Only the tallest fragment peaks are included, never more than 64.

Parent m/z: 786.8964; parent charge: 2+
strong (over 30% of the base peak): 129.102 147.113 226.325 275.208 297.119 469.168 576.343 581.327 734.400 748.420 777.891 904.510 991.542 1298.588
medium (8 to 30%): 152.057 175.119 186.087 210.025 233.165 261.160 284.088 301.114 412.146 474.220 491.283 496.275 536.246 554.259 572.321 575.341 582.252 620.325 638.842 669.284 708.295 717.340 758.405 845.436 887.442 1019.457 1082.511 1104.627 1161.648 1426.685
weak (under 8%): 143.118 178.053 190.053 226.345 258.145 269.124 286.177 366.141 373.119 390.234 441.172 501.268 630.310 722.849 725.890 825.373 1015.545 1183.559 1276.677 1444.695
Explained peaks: 129.102 [y_1-H2O+]; 147.113 [y_1+]; 186.087 [internal-GQ]; 258.145 [internal-KE]; 269.124 [a_3+]; 275.208 [y_2+]; 297.119 [b_3+]; 301.114 [internal-GQD]; 390.234 [y_3+]; 412.146 [b_4+]; 441.172 [a_5+]; 469.168 [b_5+]; 474.220 [internal-KETD]; 491.283 [y_4+]; 496.275 [y_9++]; 554.259 [a_6+]; 572.321 [y_11-H2O++]; 581.327 [y_11++]; 582.252 [b_6+]; 620.325 [y_5+]; 638.842 [y_12++]; 669.284 [b_7+]; 708.295 [b_8-H2O+]; 748.420 [y_6+]; 777.891 [p-H2O++]; 825.373 [b_9+]; 904.510 [y_8+]; 991.542 [y_9+]; 1082.511 [b_11+]; 1104.627 [y_10+]; 1161.648 [y_11+]; 1183.559 [b_12+]; 1276.677 [y_12+]; 1298.588 [b_13+]; 1426.685 [b_14+]
Peptide: [Gln->pyro-Glu]-QGQDGLSGVKETDKK
Confidence: 0.99
Calculated mass: 1571.7791 Da
Mass error: -0.6 ppm
Matched intensity: 71%
Bonds covered: 11 of 14
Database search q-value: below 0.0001
Species: Rattus norvegicus
Precursor neutral mass: 1571.778 Da
Order taken from the database: Q1-Q3, G8-V9

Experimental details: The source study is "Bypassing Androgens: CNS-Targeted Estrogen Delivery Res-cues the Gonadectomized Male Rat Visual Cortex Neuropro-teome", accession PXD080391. Derived from Rattus norvegicus. The proteins were cleaved with trypsin. The peptides were measured on Orbitrap Exploris 480.